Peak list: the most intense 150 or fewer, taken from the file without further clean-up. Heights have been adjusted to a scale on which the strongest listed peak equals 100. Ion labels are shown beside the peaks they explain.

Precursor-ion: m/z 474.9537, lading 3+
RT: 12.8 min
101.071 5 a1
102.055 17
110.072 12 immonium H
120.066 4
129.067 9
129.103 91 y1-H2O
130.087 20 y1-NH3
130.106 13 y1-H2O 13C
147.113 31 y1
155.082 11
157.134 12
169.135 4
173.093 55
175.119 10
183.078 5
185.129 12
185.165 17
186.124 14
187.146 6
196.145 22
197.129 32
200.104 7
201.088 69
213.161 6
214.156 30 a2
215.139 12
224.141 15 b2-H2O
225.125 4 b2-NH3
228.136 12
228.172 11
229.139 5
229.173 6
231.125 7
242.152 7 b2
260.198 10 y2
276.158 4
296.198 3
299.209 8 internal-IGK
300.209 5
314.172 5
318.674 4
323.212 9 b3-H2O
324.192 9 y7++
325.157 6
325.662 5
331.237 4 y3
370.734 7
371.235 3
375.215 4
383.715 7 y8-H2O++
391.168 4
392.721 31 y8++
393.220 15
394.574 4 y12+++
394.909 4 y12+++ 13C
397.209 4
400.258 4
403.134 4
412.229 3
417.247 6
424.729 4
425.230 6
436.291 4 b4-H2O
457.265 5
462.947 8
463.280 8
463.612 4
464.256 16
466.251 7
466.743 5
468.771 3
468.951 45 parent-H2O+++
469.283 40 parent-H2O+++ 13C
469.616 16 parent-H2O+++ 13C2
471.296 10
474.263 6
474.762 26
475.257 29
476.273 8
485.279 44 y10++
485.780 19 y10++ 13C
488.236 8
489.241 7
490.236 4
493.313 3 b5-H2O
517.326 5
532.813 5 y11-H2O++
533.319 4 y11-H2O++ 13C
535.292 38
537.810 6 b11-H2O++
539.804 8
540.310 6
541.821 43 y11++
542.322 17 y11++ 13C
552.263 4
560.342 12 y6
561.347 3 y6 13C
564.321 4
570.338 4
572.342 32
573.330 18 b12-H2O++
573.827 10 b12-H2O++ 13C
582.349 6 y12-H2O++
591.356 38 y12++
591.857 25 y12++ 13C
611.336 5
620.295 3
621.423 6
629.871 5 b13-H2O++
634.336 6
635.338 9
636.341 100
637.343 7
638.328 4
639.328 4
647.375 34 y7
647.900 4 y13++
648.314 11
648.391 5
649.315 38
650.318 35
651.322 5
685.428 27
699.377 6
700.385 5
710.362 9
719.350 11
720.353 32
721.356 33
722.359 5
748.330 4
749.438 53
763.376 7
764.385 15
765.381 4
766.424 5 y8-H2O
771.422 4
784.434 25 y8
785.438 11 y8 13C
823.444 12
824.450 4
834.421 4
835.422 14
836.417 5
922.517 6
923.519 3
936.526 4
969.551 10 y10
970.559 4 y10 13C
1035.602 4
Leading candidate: QIVIGKHSGTAALK (0.99)
Mods: none | Molecular formula: C63H111N19O18 | Precursor error: +2.7 ppm | Intensity explained: 39% | Cleavages seen: 10 of 13 | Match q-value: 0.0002 | Residues whose order the peaks leave open: G5-K6, G9-A11
Probably mixed in: AEITAAM[Oxidation]VK, charge 2, m/z 475.26; its peaks: b2 201.088, b3 314.172, y3 393.220, y4 464.256, y5 535.292, y6 636.341

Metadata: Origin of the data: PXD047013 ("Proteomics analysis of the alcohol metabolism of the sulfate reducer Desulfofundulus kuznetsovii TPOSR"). In terms of species, the sample is from Desulfofundulus sp. TPOSR. Recorded for this sample: strain: TPOSR (DSM 110707); genome: GCF_011393055.1; material: cells; treatment: lactate (20 mM) as electron donor; time: mid-exponential phase. Enzyme: trypsin. Instrument = Orbitrap Exploris 480; fragmentation = HCD.